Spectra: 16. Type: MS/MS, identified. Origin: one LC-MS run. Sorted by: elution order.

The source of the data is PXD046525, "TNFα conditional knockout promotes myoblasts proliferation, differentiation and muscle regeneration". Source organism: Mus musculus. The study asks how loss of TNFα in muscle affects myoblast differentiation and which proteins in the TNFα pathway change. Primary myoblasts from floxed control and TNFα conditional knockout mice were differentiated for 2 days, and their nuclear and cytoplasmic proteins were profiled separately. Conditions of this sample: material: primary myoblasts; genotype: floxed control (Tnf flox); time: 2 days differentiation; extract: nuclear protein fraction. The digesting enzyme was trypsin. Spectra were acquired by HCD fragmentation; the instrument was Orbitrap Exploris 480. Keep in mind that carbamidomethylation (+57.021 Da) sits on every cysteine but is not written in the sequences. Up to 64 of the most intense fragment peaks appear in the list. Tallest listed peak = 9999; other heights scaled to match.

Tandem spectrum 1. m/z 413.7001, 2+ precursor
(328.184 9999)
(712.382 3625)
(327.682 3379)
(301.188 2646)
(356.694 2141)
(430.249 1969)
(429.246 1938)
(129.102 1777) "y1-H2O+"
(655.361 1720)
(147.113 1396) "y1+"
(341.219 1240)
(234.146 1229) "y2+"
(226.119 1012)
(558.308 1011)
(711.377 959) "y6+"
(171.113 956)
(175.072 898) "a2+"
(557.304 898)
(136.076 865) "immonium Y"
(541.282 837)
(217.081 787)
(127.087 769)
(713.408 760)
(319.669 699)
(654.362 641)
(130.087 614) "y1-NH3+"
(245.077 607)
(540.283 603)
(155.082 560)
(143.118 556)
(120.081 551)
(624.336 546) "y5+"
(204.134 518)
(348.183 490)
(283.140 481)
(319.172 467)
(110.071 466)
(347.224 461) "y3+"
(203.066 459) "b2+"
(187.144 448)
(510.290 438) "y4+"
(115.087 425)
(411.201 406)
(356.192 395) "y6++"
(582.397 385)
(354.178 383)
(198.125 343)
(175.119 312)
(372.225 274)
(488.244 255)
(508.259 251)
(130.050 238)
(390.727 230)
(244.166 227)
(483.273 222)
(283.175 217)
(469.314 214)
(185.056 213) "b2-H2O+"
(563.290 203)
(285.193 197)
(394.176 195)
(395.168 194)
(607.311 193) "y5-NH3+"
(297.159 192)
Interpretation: DSNYISK
Probability correct: 90%
Elemental formula: C35H55N9O14
Explained intensity: 18%
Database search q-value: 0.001
Likely interfering peptide: LGPQGAPGK/2 at m/z 412.74, with b2+ 171.113, y2+ 204.134, y3+ 301.188, y4+ 372.225, y5+ 429.246, y6+ 557.304, y7+ 654.362

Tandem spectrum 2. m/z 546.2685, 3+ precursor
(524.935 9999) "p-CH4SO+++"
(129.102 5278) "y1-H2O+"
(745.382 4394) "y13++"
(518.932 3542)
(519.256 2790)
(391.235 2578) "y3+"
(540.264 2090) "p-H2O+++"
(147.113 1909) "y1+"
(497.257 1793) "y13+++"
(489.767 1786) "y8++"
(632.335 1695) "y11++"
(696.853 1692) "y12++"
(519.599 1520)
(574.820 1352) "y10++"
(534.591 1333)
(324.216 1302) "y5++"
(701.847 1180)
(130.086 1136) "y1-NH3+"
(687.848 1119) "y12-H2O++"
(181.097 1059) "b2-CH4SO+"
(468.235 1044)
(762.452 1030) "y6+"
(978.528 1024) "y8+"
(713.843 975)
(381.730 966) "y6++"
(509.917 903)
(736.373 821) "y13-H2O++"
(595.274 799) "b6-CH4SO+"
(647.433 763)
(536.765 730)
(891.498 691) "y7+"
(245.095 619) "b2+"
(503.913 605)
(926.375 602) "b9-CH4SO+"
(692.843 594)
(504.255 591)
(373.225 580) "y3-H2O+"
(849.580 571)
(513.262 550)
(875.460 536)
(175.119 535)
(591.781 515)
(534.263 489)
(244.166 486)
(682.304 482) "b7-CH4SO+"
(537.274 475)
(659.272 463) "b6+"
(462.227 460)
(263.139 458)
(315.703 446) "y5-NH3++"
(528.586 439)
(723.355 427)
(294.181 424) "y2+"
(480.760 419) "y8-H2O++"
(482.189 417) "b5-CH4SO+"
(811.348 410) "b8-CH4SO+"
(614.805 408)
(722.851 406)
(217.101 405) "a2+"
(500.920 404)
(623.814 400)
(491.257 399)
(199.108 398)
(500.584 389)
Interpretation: M(+15.99)PEDGLSEDKKPFK
Probability correct: 99%
Elemental formula: C71H113N17O25S
Explained intensity: 66%
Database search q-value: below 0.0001

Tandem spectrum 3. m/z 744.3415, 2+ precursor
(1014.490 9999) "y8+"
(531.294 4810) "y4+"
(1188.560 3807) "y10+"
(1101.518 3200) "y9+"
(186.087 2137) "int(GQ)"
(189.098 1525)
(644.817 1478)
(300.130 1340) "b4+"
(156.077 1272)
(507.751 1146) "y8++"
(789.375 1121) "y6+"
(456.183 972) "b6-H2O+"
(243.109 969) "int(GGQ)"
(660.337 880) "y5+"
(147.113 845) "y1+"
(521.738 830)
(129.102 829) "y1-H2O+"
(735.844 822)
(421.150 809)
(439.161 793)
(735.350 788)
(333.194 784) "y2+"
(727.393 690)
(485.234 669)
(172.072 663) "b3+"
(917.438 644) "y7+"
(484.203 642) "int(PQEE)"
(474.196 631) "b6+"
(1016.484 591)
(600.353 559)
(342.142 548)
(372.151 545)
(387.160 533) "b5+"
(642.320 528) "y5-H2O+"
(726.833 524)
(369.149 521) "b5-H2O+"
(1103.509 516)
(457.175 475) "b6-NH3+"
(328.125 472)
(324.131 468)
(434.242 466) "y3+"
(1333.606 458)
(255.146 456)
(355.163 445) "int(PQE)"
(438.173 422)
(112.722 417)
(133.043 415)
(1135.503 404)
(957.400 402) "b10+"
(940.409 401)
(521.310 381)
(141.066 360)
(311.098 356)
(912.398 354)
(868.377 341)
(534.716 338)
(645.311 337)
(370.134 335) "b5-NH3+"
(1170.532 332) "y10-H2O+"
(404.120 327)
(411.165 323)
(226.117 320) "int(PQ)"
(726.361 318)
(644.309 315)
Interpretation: GGGQSSPQEEPTWK
Probability correct: 99%
Elemental formula: C63H94N18O24
Explained intensity: 66%
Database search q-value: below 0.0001

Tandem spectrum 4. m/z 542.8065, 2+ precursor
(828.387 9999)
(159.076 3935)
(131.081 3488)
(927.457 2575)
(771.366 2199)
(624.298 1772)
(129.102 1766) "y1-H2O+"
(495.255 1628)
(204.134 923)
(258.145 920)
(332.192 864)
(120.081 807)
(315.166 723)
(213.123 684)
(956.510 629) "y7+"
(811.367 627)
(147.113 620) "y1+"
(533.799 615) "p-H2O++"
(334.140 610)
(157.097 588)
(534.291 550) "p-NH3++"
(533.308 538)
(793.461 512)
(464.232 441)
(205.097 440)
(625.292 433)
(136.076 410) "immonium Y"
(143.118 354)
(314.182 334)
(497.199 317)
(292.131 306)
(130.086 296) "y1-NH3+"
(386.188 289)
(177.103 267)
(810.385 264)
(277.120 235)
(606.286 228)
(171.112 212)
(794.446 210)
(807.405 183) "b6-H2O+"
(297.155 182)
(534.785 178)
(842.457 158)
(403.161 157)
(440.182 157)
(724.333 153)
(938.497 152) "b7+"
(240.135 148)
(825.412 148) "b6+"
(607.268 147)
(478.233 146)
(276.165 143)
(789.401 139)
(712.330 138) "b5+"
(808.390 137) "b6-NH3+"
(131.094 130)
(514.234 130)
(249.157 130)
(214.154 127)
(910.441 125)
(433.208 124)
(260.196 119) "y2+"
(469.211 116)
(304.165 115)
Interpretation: KYYQELLK
Probability correct: 90%
Elemental formula: C52H81N11O14
Explained intensity: 12%
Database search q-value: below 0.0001
Likely interfering peptide: SAVGFEYQGK/2 at m/z 543.27, with b2+ 159.076, y2+ 204.134, b3+ 258.145, b4+ 315.166, y3+ 332.192, y4+ 495.255, y5+ 624.298, y6+ 771.366, y7+ 828.387, y8+ 927.457

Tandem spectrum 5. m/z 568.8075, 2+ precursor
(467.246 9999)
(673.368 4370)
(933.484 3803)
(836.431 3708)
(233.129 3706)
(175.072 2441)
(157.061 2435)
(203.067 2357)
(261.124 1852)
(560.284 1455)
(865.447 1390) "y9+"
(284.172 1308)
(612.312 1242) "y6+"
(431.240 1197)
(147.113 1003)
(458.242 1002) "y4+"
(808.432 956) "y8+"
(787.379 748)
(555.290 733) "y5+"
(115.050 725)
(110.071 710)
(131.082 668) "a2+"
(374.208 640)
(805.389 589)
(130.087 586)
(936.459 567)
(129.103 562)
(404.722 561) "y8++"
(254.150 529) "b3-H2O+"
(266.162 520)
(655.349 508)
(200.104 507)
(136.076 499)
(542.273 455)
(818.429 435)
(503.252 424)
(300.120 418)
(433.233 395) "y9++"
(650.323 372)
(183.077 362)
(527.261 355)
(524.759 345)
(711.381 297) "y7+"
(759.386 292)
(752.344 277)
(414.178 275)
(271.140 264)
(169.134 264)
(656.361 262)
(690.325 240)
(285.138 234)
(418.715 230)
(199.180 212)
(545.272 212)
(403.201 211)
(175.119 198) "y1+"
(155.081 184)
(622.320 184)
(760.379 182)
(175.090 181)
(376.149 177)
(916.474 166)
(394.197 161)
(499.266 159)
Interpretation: GTIGPVGPPGER
Probability correct: 99%
Elemental formula: C49H81N15O16
Explained intensity: 13%
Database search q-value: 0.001

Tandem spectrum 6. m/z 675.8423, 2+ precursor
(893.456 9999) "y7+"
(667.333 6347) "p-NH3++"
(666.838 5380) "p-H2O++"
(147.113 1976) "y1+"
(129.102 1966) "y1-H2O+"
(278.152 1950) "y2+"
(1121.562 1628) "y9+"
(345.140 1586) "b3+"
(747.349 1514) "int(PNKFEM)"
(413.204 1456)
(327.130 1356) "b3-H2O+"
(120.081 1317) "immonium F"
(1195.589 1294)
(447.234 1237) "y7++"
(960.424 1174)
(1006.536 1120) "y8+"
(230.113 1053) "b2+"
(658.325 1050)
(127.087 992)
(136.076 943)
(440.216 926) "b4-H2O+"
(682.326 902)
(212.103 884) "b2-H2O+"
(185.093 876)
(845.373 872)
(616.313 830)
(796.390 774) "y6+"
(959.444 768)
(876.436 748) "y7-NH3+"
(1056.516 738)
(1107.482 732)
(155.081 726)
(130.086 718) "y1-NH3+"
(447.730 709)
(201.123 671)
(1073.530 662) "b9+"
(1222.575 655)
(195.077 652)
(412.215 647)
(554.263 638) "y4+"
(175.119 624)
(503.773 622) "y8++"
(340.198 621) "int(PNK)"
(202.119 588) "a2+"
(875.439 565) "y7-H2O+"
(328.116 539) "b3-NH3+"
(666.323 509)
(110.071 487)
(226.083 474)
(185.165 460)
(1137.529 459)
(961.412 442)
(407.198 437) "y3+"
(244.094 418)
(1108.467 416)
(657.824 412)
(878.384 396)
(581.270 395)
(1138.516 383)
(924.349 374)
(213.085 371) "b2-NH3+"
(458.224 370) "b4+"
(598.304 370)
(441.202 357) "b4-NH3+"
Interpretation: QTDIPNKFEMK
Probability correct: 99%
Elemental formula: C59H95N15O19S
Explained intensity: 67%
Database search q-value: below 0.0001

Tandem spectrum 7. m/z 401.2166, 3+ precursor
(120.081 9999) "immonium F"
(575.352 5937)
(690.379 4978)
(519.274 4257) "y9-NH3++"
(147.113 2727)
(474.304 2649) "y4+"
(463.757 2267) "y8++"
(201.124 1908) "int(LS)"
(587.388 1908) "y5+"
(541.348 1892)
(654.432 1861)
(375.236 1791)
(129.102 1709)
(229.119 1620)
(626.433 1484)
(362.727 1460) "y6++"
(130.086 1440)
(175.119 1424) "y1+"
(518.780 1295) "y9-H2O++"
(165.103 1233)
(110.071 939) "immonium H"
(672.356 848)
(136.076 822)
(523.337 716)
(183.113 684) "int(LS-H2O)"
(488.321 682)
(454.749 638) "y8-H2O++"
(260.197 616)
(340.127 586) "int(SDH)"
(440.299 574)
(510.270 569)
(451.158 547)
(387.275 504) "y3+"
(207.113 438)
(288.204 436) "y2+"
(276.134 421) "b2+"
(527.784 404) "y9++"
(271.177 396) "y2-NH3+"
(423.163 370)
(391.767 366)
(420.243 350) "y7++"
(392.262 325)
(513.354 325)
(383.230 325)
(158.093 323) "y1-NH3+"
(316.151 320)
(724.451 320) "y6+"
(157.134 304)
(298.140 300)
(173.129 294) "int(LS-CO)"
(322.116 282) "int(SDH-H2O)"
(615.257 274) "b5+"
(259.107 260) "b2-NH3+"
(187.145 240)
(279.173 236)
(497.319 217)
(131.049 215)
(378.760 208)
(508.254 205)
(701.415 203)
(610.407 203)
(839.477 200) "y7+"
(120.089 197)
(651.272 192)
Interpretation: FQSDHLSVLR
Probability correct: 99%
Elemental formula: C53H84N16O16
Explained intensity: 48%
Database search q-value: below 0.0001

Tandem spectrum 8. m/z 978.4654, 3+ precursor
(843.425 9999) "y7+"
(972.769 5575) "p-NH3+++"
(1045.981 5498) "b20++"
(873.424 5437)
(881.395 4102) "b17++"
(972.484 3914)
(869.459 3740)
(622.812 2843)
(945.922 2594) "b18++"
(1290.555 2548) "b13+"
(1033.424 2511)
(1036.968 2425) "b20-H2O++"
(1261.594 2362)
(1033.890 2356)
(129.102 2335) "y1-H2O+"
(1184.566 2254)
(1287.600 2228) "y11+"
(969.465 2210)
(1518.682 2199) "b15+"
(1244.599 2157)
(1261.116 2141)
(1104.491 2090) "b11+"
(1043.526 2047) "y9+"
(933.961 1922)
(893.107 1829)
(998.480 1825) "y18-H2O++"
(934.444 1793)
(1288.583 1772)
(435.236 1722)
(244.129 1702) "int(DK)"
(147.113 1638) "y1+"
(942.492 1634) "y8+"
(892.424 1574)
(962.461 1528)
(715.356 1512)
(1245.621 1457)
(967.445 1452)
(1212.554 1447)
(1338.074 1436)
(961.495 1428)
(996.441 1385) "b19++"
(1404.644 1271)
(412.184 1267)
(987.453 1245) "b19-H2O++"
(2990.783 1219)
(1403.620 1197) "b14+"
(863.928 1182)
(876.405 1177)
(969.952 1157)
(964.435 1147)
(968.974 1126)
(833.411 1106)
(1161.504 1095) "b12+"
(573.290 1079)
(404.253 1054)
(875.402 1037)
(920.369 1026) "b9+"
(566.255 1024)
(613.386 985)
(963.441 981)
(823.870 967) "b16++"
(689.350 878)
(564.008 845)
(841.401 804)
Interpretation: GSSNTSDRDLAGELDKDETVPENDQIK
Probability correct: 90%
Elemental formula: C118H193N35O52
Explained intensity: 44%
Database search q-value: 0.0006

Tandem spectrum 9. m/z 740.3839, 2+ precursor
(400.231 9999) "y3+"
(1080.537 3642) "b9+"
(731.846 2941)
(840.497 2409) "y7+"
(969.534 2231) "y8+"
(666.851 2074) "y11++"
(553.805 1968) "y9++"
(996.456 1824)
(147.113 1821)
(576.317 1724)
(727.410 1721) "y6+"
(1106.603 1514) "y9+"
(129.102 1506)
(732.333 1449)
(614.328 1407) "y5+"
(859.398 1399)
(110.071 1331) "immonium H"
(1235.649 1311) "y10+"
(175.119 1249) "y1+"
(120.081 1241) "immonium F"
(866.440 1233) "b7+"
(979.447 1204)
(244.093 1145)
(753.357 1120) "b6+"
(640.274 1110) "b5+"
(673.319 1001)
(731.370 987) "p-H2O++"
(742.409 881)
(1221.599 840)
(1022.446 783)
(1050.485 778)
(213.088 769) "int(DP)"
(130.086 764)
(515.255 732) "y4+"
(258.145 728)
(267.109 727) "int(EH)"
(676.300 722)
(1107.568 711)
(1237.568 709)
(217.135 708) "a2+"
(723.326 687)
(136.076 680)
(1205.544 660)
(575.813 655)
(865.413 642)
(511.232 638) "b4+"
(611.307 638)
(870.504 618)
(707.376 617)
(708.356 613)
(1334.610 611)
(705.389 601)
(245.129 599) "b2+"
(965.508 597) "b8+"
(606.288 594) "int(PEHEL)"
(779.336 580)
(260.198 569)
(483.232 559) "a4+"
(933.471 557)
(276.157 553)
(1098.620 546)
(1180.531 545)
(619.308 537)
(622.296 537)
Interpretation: FPEHELIVDPQR
Probability correct: 99%
Elemental formula: C67H102N18O20
Explained intensity: 55%
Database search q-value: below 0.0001

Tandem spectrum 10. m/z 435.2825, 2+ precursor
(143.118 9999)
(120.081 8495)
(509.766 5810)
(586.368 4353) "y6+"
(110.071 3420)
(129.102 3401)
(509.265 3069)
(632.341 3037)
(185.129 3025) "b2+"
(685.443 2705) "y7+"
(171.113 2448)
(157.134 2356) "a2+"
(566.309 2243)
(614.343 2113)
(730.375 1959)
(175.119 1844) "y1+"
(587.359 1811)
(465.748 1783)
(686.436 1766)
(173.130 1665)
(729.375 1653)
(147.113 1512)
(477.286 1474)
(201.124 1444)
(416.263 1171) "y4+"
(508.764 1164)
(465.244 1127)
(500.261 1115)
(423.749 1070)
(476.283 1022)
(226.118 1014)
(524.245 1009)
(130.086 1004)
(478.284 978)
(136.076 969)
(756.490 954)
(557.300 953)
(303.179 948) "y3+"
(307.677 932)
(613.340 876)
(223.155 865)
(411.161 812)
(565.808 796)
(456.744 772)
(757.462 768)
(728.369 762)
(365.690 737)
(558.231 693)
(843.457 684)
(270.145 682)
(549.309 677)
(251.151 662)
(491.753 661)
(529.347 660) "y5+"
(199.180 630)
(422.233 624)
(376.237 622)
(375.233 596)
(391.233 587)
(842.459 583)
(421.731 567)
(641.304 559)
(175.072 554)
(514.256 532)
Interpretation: LAVGLIAGR
Probability correct: 99%
Elemental formula: C39H72N12O10
Explained intensity: 16%
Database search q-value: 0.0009

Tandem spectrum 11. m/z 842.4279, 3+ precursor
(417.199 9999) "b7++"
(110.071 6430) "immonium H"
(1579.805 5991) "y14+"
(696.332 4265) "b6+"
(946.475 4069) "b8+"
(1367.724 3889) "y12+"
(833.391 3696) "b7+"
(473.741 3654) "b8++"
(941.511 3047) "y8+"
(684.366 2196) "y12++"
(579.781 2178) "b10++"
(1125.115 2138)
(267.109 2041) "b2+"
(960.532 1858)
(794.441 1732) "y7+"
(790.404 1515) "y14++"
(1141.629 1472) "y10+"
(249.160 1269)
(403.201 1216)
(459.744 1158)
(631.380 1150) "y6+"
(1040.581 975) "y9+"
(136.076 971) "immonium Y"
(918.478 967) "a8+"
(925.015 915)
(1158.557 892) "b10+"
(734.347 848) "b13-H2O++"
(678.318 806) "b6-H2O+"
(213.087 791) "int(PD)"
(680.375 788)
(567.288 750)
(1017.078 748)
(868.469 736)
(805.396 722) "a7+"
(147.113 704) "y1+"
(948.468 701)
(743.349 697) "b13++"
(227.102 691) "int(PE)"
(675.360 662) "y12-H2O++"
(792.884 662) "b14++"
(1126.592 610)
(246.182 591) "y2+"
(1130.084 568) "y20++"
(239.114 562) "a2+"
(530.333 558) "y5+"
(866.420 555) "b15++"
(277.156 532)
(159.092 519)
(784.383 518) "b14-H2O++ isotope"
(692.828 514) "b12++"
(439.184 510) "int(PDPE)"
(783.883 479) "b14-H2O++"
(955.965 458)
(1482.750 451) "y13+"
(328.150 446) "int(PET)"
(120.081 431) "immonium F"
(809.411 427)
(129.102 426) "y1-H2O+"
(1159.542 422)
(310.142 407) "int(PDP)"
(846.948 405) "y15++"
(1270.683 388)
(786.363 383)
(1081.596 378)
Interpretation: HELSTQHIPDPETVFYTGQVVK
Probability correct: 99%
Elemental formula: C114H173N29O36
Explained intensity: 82%
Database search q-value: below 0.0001

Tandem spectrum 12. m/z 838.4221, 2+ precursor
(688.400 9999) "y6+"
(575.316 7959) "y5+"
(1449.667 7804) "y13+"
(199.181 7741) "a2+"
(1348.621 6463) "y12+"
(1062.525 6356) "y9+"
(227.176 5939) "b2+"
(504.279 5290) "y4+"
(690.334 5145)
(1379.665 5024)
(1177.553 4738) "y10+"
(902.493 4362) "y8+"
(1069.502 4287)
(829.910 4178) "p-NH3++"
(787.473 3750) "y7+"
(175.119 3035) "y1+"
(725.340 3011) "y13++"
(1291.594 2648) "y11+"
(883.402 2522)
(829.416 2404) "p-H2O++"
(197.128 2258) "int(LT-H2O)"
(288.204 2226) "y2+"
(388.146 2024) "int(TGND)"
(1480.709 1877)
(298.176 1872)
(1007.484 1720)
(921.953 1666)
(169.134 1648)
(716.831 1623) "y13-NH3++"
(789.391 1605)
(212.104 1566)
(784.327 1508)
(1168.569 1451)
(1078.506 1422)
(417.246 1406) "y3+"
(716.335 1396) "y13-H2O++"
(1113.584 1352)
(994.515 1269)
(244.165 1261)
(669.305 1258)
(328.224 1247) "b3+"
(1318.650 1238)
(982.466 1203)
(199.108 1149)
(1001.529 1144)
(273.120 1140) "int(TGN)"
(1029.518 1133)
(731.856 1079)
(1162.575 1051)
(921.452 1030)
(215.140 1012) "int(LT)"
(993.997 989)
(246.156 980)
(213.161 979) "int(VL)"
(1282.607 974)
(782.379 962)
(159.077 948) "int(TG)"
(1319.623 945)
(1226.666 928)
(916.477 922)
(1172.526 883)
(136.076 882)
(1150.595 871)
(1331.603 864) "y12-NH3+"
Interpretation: LLTGNDCDVLASELR
Probability correct: 99%
Elemental formula: C69H118N20O26S
Explained intensity: 64%
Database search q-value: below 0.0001

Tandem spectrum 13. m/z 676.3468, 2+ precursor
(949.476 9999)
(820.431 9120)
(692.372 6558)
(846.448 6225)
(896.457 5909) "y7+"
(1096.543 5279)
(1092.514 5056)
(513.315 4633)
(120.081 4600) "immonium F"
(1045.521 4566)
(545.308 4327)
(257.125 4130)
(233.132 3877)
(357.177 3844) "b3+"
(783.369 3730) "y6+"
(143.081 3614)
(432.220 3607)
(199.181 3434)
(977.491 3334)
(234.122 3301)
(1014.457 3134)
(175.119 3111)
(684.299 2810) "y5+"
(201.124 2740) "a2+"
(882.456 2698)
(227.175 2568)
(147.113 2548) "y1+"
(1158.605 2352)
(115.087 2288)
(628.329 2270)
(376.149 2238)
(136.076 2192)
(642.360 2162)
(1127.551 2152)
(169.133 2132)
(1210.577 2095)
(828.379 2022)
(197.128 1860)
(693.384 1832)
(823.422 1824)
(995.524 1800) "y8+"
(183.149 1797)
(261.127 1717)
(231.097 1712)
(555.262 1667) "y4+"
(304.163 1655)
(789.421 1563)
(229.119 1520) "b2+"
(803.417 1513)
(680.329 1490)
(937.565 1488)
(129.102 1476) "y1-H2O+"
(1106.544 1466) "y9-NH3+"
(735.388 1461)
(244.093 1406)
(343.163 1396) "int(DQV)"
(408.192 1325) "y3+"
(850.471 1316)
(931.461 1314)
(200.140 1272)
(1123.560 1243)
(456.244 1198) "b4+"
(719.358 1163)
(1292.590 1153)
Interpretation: LDQVLVEFTCK
Probability correct: 90%
Elemental formula: C60H98N14O19S
Explained intensity: 21%
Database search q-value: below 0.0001

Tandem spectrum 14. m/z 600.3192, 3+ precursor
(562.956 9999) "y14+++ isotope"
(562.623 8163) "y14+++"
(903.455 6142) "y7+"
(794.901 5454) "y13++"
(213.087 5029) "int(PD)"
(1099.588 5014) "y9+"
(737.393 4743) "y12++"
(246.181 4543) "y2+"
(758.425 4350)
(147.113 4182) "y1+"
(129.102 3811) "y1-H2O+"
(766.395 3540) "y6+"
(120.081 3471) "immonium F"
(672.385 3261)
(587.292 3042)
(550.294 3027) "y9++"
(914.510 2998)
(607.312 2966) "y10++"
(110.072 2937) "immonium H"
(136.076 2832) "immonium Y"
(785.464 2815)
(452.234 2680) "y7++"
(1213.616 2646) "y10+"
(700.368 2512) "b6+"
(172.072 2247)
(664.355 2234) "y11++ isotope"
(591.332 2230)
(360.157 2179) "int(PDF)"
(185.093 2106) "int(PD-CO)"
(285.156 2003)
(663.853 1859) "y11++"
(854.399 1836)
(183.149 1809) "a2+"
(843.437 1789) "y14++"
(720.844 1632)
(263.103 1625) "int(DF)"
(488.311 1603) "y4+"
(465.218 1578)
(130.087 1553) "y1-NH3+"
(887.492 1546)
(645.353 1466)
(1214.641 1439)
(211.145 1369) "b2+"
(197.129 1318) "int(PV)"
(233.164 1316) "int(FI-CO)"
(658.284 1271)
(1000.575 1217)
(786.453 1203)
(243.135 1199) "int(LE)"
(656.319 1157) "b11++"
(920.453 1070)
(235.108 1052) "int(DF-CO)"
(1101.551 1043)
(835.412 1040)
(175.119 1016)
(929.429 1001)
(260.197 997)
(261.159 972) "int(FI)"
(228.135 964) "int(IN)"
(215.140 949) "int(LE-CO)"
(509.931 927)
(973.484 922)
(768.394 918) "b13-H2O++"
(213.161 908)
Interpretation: LPDFINPVHYDLEVK
Probability correct: 99%
Elemental formula: C85H127N19O24
Explained intensity: 71%
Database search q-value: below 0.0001

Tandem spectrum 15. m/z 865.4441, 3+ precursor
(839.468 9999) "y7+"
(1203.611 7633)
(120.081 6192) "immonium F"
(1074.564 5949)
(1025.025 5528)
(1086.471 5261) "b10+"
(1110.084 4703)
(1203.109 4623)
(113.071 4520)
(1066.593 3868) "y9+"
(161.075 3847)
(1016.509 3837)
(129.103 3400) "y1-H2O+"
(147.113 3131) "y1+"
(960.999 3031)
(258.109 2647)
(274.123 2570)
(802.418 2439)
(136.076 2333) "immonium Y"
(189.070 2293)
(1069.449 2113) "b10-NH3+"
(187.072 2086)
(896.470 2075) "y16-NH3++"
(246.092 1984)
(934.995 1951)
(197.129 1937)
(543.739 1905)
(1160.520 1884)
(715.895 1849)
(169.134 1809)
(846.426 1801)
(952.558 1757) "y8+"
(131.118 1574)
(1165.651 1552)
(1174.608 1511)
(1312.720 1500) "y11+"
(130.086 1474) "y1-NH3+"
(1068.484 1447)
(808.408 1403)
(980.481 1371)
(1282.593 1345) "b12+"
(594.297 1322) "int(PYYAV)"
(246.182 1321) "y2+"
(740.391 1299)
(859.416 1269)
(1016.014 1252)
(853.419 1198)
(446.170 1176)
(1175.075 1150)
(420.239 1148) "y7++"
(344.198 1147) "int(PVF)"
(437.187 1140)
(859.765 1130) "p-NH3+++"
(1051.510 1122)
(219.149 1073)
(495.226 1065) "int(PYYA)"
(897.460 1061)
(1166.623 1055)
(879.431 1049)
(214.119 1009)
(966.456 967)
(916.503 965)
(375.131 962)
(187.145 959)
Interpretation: VTVEDQNDNAPVFVNLPYYAVVK
Probability correct: 90%
Elemental formula: C119H180N28O37
Explained intensity: 34%
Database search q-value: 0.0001

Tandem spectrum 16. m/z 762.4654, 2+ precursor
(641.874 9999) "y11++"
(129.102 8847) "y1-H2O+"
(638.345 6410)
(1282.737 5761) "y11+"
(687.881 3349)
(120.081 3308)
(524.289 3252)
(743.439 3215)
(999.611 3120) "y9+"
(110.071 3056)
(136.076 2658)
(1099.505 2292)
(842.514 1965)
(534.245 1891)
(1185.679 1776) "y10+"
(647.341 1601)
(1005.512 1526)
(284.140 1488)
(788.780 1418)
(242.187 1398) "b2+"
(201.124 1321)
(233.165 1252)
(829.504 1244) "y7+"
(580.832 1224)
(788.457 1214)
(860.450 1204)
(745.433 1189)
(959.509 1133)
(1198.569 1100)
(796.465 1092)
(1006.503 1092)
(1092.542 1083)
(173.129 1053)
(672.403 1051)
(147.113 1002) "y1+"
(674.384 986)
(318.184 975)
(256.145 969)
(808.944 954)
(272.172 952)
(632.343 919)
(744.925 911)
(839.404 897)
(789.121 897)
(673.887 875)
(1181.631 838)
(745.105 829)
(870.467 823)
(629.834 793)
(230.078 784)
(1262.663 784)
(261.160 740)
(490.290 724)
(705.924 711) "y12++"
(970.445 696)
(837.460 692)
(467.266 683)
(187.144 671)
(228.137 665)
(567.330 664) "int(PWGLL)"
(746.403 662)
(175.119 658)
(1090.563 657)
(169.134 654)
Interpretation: LKPWGLLEVLVEK
Probability correct: 99%
Elemental formula: C74H122N16O18
Explained intensity: 32%
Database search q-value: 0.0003
Likely interfering peptide: ALGMHETVMEVMVNVLGGGESK/3 at m/z 763.38, with y7+ 647.341, y8+ 746.403, b8+ 839.404, y9+ 860.450, b9+ 970.445, y11+ 1090.563